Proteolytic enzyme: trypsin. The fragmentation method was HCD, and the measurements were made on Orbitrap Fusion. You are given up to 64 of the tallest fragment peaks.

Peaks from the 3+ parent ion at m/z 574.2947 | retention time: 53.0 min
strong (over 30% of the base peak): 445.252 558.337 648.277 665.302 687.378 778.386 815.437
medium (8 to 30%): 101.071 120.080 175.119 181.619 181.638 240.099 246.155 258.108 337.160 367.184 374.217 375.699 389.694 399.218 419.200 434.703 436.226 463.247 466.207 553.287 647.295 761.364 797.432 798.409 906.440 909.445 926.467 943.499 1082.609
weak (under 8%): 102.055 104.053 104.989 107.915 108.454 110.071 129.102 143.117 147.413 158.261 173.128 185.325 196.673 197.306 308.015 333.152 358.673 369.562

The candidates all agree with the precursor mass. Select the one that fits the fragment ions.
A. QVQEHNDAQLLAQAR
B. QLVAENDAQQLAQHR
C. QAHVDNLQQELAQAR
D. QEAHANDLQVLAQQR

Best fit: C
How many b and y ions match? 5 for A, 1 for B, 15 for C and 3 for D.

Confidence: 99%
Identified fragments:
  101.071 a1
  102.055 imm(E)
  110.071 imm(H)
  175.119 y1
  240.099 internal QE-H2O
  246.155 y2
  258.108 internal QE
  333.152 b6++
  337.160 b3
  374.217 y3
  389.694 b7++
  399.218 y7-H2O++
  419.200 b4-NH3
  436.226 b4
  445.252 y4
  463.247 y8-H2O++
  466.207 internal HVDN
  558.337 y5
  647.295 b6-H2O
  648.277 b6-NH3
  665.302 b6
  687.378 y6
  761.364 b7-NH3
  778.386 b7
  797.432 y7-H2O
  798.409 y7-NH3
  815.437 y7
  906.440 b8
  926.467 y8-NH3
  943.499 y8